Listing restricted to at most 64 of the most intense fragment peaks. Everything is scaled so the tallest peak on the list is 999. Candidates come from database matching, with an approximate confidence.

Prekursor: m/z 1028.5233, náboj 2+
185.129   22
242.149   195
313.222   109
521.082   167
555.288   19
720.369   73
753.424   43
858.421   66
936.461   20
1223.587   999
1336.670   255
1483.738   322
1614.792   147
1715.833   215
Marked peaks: y6 (753.424) | y10 (1223.587) | y11 (1336.670) | y12 (1483.738) | y13 (1614.792) | y14 (1715.833) | y14++ (858.421) | y16++ (936.461) | b2 (185.129) | b3 (242.149) | b7 (720.369) | b6-H2O (555.288)
Rank 1: ALGVTMFLPEEDRYSLSK
Certainty: 90%
Chemical formula: C92H146N22O29S
Monoisotopic mass: 2055.0347 Da
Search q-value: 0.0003
Protein: ATP-dependent zinc metalloprotease FtsH (ftsH, Q88DV1)
Precursor neutral mass: 2055.032 Da
Residues the ladder does not order: A1-L2, P9-D12, R13-K18

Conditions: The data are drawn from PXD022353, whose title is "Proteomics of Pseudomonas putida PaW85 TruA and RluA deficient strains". Source organism: Pseudomonas putida KT2440. The sample: strain: PaW85 (KT2440 isogenic); material: whole cells; genotype: truA deletion; medium: M9 glucose + casamino acids; time: mid-log phase. Digestion was done with trypsin. Instrument used: LTQ Orbitrap XL.